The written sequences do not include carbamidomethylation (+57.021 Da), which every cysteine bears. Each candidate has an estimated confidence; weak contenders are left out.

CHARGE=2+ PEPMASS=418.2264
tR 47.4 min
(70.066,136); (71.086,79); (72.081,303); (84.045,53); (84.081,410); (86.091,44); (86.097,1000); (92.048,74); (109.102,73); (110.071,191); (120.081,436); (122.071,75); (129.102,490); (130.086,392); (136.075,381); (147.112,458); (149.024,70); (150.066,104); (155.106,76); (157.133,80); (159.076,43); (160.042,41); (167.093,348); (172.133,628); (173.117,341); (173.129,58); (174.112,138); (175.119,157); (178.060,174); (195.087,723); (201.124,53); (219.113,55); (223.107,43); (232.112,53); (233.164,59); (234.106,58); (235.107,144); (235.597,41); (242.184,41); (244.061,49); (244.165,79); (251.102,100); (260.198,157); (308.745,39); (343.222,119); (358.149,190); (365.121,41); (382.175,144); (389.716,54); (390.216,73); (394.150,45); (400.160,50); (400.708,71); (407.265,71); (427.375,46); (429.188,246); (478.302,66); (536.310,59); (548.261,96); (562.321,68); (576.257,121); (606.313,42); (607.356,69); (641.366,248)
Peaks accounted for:
147.112: y1
260.198: y2
407.265: y3
478.302: y4
641.366: y5
389.716: y6++
195.087: b2
358.149: b3
429.188: b4
576.257: b5
129.102: y1-H2O
130.086: y1-NH3
242.184: y2-H2O
167.093: a2
548.261: a5
219.113: int(AF)
235.107: int(YA)
382.175: int(YAF)
84.081: K-NH3 immonium
86.097: L/I immonium
110.071: H immonium
120.081: F immonium
136.075: Y immonium
Putative peptide: GHYAFLK - secure, 99%
Mods: none | Bond coverage: 6 of 6 | Observed mass: 834.438 Da

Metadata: Proteins were cut into peptides with trypsin. The instrument in this experiment was Q Exactive; ions were fragmented by HCD.